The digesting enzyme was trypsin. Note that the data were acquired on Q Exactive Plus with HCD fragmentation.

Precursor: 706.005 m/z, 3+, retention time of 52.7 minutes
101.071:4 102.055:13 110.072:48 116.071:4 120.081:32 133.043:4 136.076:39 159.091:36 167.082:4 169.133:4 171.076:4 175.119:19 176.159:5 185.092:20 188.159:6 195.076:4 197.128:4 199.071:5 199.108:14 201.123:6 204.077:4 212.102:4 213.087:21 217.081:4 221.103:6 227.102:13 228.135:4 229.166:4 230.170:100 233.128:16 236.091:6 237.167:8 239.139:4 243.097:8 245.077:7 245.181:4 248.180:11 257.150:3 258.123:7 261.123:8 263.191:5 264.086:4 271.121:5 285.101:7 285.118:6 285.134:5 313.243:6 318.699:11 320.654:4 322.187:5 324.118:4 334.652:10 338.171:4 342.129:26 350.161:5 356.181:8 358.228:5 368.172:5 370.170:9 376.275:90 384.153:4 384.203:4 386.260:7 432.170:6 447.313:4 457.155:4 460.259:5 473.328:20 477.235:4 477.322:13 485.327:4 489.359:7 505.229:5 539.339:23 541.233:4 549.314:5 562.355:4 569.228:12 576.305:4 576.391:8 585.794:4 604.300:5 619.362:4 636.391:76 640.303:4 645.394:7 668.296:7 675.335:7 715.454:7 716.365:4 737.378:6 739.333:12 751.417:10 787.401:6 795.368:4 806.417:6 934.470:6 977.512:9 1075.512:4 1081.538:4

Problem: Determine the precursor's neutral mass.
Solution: Using (m/z − 1.00728) × 3, the mass is 2114.993 Da.

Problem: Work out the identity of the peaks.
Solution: [(376.275, "y1 +K[+229.1629]"), (539.339, "y2 +Y"), (636.391, "y3 +P"), (318.699, "y3++"), (751.417, "y4 +D"), (977.512, "y6 +PE"), (285.101, "b2 +HM[+15.9949]"), (432.170, "b3 +F"), (569.228, "b4 +H"), (285.118, "b4++"), (668.296, "b5 +V"), (334.652, "b5++"), (739.333, "b6 +A"), (370.170, "b6++"), (619.362, "y3-NH3"), (1075.512, "y7-NH3"), (221.103, "b2-CH4SO"), (368.172, "b3-CH4SO"), (505.229, "b4-CH4SO"), (604.300, "b5-CH4SO"), (675.335, "b6-CH4SO"), (541.233, "a4"), (640.303, "a5"), (185.092, "DP-CO internal"), (199.108, "PE-CO internal"), (213.087, "DP internal"), (217.081, "ED-CO internal"), (227.102, "PE internal"), (233.128, "PY-CO internal"), (245.077, "ED internal"), (258.123, "AW internal"), (261.123, "PY internal"), (285.134, "FH internal"), (324.118, "DPE-H2O internal"), (342.129, "DPE internal"), (384.203, "FHV internal"), (457.155, "DPED internal"), (102.055, "immonium E"), (110.072, "immonium H"), (120.081, "immonium F"), (136.076, "immonium Y"), (159.091, "immonium W"), (230.170, "whole tag")]

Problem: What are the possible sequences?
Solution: HM[+15.9949]FHVAWVDPEDPYK[+229.1629]
Reliability: 95%

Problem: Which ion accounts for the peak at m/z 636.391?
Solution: The ion y3 gives the peak at m/z 636.391; it corresponds to the last 3 residues (PYK), charge 1+.